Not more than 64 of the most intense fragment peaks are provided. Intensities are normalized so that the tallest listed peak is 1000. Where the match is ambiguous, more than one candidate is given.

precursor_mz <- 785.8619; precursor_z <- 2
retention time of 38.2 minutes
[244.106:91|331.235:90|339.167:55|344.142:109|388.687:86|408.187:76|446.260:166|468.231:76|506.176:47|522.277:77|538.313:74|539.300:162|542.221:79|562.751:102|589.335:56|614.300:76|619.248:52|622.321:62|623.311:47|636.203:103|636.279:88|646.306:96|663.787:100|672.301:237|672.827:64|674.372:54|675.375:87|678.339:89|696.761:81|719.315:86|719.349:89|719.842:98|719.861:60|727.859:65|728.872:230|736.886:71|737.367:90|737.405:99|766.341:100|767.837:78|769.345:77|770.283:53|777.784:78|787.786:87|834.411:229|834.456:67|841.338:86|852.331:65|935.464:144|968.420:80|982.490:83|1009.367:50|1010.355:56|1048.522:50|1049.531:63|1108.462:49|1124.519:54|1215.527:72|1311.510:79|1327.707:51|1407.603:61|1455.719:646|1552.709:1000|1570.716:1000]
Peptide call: QVQS(ph)LTC(cam)EVDALK
Estimated confidence: 0.99
PTMs: phosphorylation on S4 and carbamidomethylation on C7; Chemical formula: C62H108N17O26PS; Calculated monoisotopic mass: 1569.7110 Da; Precursor error: -1.1 ppm; Bonds covered: 9 of 12; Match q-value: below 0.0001; From protein: Vimentin (VIM, P08670); Taxon: Homo sapiens; Stretches of unproven order: Q1-V2, E8-V9, L12-K13
Peak assignments:
[244.106:91 n/a|331.235:90 y_3|339.167:55 b_3-NH3|344.142:109 n/a|388.687:86 n/a|408.187:76 n/a|446.260:166 y_4|468.231:76 y_8++|506.176:47 n/a|522.277:77 n/a|538.313:74 n/a|539.300:162 n/a|542.221:79 n/a|562.751:102 n/a|589.335:56 n/a|614.300:76 n/a|619.248:52 b_5-NH3|622.321:62 n/a|623.311:47 y_11-H3PO4++|636.203:103 n/a|636.279:88 b_5|646.306:96 n/a|663.787:100 y_11-NH3++|672.301:237 y_11++|672.827:64 n/a|674.372:54 y_6|675.375:87 n/a|678.339:89 n/a|696.761:81 n/a|719.315:86 b_6-H2O|719.349:89 n/a|719.842:98 n/a|719.861:60 n/a|727.859:65 n/a|728.872:230 n/a|736.886:71 precursor-H3PO4++|737.367:90 n/a|737.405:99 n/a|766.341:100 n/a|767.837:78 n/a|769.345:77 n/a|770.283:53 n/a|777.784:78 n/a|787.786:87 n/a|834.411:229 y_7|834.456:67 n/a|841.338:86 n/a|852.331:65 n/a|935.464:144 y_8|968.420:80 n/a|982.490:83 n/a|1009.367:50 b_8-NH3|1010.355:56 n/a|1048.522:50 y_9|1049.531:63 y_9 13C|1108.462:49 n/a|1124.519:54 n/a|1215.527:72 y_10|1311.510:79 b_11|1327.707:51 n/a|1407.603:61 b_12-NH3|1455.719:646 n/a|1552.709:1000 n/a|1570.716:1000 precursor]

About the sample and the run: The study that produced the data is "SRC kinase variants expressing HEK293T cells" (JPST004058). Biological source: Homo sapiens. Sample conditions: strain: HEK293T; material: cell lysate; extract: TiO2 phosphopeptide enrichment. Digestion of the proteins employed trypsin.